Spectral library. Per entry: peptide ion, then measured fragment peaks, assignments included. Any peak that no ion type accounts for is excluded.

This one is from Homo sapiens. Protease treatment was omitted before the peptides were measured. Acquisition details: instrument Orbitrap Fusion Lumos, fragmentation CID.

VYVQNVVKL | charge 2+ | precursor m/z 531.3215
228.170 3 VK internal
235.144 27 a2
243.170 3 y2-17
260.196 35 y2
263.138 23 b2
313.186 1 NVV internal
359.264 11 y3
362.207 7 b3
400.255 4 y7^2
441.245 1 VQNV internal
441.281 1 NVVK internal
457.256 2 b8-17^2
458.333 3 y4
465.773 15 b8^2
481.786 3 y8^2
490.265 4 b4
572.375 11 y5
587.280 2 b5-17
604.307 5 b5
683.408 3 y6-17
686.350 9 b6-17
700.434 25 y6
703.376 17 b6
774.452 2 a7
785.418 30 b7-17
799.503 77 y7
802.445 100 b7
930.539 12 b8
962.565 5 y8
Confidence in the match: firm

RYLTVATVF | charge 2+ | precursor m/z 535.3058
166.086 2 y1
265.154 4 y2
366.201 2 y3
394.226 7 b7-18^2
403.231 3 b7^2
437.239 3 y4
443.760 100 b8-18^2
452.765 29 b8^2
633.371 4 b5
704.408 4 b6
787.445 9 b7-18
805.456 11 b7
904.524 16 b8
Confidence in the match: firm

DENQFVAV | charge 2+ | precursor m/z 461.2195
189.123 34 y2
288.192 7 y3
435.260 9 y4
487.179 11 b4
634.246 9 b5
716.292 5 b6-17
733.315 100 b6
786.344 2 b7-18
787.330 8 b7-17
804.353 91 b7
Confidence in the match: firm

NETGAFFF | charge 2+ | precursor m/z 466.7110
166.086 44 y1
295.144 18 y2-18
313.155 46 y2
473.200 27 b5
588.279 2 y5
602.259 2 b6-18
603.242 9 b6-17
620.268 44 b6
689.331 5 y6
749.329 13 b7-18
750.312 32 b7-17
767.338 100 b7
800.360 5 y7-18
Confidence in the match: firm

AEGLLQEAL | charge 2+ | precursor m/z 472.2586
201.087 3 b2
203.139 15 y2
258.109 8 b3
314.171 21 y3-18
329.146 4 QEA internal
332.182 50 y3
343.197 10 a4
371.193 29 b4
442.230 35 y4-18
443.211 16 y4-17
456.283 5 a5
484.278 62 b5
573.325 43 y5
595.313 5 b6-17
612.337 81 b6
741.380 32 b7
743.435 2 y7
794.405 2 b8-18
795.395 4 b8-17
812.417 100 b8
Confidence in the match: firm

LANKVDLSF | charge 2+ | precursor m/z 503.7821
157.134 10 a2
166.086 29 y1
185.129 15 b2
235.107 5 y2-18
253.118 46 y2
366.202 5 y3
421.243 18 b8^2
427.267 11 b4
481.232 9 y4
526.336 23 b5
580.298 12 y5
641.363 20 b6
708.391 5 y6
754.448 86 b7
804.428 9 y7-18
822.438 97 y7
841.480 100 b8
893.477 9 y8
Confidence in the match: firm